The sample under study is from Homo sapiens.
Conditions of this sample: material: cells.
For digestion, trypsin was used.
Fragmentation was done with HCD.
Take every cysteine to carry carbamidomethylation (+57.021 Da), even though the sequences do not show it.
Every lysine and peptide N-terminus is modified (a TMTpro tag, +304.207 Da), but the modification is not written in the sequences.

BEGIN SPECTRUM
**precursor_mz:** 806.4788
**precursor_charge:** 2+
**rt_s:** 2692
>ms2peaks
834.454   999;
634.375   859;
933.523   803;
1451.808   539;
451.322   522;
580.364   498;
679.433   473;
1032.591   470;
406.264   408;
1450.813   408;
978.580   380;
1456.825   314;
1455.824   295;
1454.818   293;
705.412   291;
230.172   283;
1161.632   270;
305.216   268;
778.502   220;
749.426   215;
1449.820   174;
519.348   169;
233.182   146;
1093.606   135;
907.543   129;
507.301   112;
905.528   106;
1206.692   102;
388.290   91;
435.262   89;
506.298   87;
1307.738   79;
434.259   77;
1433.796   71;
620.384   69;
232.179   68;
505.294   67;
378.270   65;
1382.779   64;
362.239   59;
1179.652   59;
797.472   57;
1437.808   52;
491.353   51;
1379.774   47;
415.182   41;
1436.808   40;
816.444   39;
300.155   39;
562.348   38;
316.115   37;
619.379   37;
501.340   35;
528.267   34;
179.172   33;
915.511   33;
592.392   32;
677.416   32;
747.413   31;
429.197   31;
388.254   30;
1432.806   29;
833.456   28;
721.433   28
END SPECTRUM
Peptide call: TLDAEVVEK - near certain, 99%
Mods: only the fixed ones
Calculated mass: 1610.9376 Da
Precursor error: +3.4 ppm
Share of listed intensity explained: 65%
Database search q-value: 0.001
From protein: Negative elongation factor A (NELFA, Q9H3P2)
Species: Homo sapiens
Neutral mass: 1610.943 Da
Ions assigned: b5 = 834.454 | b3 = 634.375 | b6 = 933.523 | y1 = 451.322 | y2 = 580.364 | y3 = 679.433 | b7 = 1032.591 | b1 = 406.264 | y6 = 978.580 | b4 = 705.412 | b8 = 1161.632 | whole tag = 305.216 | y4 = 778.502 | b2 = 519.348 | y7 = 1093.606 | y5 = 907.543 | a6 = 905.528 | y8 = 1206.692 | a1 = 378.270 | precursor-H2O++ = 797.472 | a2 = 491.353 | int. DAEV = 415.182 | b5-H2O = 816.444 | int. LDA = 300.155 | y2-H2O = 562.348 | int. DAE = 316.115 | b2-H2O = 501.340 | b6-H2O = 915.511 | a4 = 677.416 | int. LDAE = 429.197